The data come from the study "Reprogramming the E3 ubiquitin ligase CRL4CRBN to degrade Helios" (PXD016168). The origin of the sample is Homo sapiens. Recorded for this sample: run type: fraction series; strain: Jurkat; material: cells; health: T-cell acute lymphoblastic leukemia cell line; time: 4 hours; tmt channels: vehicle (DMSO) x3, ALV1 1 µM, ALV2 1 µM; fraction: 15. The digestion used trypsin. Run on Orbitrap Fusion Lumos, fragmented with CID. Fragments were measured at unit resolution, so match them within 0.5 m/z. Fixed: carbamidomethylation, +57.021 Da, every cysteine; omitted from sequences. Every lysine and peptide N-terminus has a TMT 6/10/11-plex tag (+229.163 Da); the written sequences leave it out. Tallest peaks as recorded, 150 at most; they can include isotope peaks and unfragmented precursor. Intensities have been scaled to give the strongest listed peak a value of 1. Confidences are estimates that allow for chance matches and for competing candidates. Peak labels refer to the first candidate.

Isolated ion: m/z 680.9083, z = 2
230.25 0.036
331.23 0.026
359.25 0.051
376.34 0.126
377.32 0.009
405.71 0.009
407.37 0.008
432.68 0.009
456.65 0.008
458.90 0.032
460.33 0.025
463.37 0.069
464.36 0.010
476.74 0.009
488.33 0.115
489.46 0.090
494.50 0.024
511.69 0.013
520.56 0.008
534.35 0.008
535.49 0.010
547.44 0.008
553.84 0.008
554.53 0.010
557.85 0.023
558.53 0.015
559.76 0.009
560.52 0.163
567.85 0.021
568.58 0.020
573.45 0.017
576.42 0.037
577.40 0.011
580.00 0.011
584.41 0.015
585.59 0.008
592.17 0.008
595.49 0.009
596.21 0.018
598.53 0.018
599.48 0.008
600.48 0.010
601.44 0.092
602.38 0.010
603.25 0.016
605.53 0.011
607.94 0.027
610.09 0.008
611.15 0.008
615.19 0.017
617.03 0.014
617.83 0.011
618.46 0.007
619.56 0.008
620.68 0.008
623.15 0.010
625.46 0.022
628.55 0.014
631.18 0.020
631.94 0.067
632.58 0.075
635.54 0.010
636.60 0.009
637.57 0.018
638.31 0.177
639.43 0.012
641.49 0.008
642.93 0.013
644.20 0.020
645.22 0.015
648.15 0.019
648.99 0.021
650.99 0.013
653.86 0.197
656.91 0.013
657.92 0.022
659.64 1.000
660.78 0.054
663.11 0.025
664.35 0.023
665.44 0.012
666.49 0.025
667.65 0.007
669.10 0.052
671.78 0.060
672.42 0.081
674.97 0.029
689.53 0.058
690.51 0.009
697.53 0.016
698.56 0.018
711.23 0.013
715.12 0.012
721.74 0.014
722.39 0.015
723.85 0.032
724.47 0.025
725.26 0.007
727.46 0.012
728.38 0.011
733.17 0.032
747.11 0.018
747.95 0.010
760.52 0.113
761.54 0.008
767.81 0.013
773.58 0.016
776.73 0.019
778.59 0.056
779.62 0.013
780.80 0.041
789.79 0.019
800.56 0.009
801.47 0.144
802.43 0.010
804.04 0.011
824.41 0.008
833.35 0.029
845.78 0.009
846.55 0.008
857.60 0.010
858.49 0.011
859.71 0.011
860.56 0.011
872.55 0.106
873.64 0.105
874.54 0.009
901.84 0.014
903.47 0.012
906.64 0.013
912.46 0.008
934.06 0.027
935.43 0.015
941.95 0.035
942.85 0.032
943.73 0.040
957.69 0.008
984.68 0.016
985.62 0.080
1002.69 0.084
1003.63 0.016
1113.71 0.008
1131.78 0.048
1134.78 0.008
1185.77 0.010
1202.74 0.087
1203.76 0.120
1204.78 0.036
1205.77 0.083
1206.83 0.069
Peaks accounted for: {"376.34": "y1", "489.46": "y2", "560.52": "y3", "689.53": "y4", "760.52": "y5", "873.64": "y6", "1002.69": "y7", "359.25": "b1", "488.33": "b2", "601.44": "b3", "672.42": "b4", "801.47": "b5", "872.55": "b6", "985.62": "b7", "331.23": "a1", "460.33": "a2", "377.32": "y1 iso1", "602.38": "b3 iso1", "690.51": "y4 iso1", "761.54": "y5 iso1", "802.43": "b5 iso1", "874.54": "y6 iso1", "1003.63": "y7 iso1"}
Putative peptide: EELAEALK
Confidence in the match: high, 99%
Monoisotopic mass: 1359.8015 Da
Error: +0.4 ppm
Matched intensity: 28%
Backbone bonds with an ion: 7 of 7
Source protein: DNA replication licensing factor MCM4 (MCM4, P33991)
Location: 799-806
Observed mass: 1359.802 Da